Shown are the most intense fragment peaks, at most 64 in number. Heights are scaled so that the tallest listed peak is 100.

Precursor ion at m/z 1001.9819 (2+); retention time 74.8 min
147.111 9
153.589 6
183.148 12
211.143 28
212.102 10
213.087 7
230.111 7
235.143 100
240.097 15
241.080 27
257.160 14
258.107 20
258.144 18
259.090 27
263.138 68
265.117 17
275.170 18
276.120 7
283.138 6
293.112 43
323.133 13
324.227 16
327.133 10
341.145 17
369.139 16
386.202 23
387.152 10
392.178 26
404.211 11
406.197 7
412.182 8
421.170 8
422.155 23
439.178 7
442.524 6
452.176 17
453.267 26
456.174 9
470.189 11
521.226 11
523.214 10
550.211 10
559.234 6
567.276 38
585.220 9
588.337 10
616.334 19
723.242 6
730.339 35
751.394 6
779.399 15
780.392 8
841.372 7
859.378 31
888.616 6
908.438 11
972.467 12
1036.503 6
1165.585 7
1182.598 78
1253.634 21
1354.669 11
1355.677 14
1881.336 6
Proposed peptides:
* VYEEQTAPLIEYYEQK (prob. 0.99)
Calculated mass: 2001.9571 Da
Intensity explained: 82%
Cleavages seen: 13 of 15
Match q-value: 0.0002
Organism: Nitrospira moscoviensis
Observed mass: 2001.949 Da
Residues whose order the peaks leave open: V1-Y2, P8-L9
Assigned peaks: y1 147.11, int(PL-28) 183.15, int(PL) 211.14, int(QT-18) 212.10, int(QT) 230.11, a2 235.14, int(EQ-18) 240.10, int(EE-18) 241.08, y2-18 257.16, int(EQ) 258.11, y2-17 258.14, int(EE) 259.09, b2 263.14, int(YE-28) 265.12, y2 275.17, int(YE) 293.11, int(PLI) 324.23, int(YY) 327.13, int(EEQ-18) 369.14, y3-18 386.20, int(EEQ) 387.15, b3 392.18, y3 404.21, int(IEY) 406.20, int(YEQ) 421.17, int(YEE) 422.16, int(PLIE) 453.27, int(EYY) 456.17, b4 521.23, int(YEEQ) 550.21, y4 567.28, int(EYYE) 585.22, int(PLIEY) 616.33, y5 730.34, y6-18 841.37, y6 859.38, y7 972.47, y9-17 1165.59, y9 1182.60, y10 1253.63, y11 1354.67, y11 M+1 1355.68

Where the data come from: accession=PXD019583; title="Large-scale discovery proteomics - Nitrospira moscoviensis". Species of origin: Nitrospira moscoviensis. Sample details: run type: fraction series; strain: M-1; genome: NZ_CP011801.1; material: cells; medium: NOB mineral salts medium with nitrite; setting: membrane bioreactor, steady state; extract: soluble protein fraction, high pH reversed-phase fractionated; fraction: high pH fraction 3. Cleavage enzyme: trypsin. Data were collected on Q Exactive.